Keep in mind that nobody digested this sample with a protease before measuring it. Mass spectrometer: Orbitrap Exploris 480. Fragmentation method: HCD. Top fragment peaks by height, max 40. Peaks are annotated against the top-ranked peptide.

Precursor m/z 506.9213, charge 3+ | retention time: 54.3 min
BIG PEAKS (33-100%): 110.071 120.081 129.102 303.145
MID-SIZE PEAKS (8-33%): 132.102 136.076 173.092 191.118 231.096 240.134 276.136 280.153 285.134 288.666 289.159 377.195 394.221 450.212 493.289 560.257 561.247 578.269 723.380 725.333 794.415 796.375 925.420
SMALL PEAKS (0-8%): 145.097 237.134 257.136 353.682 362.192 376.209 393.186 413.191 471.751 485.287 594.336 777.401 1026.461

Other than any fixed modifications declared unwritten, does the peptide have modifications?
No modification to report.

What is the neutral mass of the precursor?
It comes to 1517.742 Da, via (m/z − 1.00728) × 3.

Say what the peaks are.
303.15  y2
450.21  y3
578.27  y4
725.33  y5
796.38  y6
925.42  y7
1026.46  y8
394.22  b3
493.29  b4
594.34  b5
723.38  b6
362.19  b6^2+
794.42  b7
285.13  y2-18
560.26  y4-18
561.25  y4-17
240.13  b2-17
120.08  b2-18^2+
376.21  b3-18
377.20  b3-17
288.67  b5-18^2+
289.16  b5-17^2+
353.68  b6-17^2+
231.10  TE internal
237.13  HV internal
276.14  FQ internal
413.19  QFH internal
110.07  Imm-H

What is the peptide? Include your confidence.
KQHVTEAFQFHF
Certainty: almost certain

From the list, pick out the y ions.
y2, y3, y4, y5, y6, y7 and y8.

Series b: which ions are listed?
b3, b4, b5, b6 and b7.

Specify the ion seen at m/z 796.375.
m/z 796.375 is due to y6, that is, the last 6 residues (AFQFHF), charge 1+.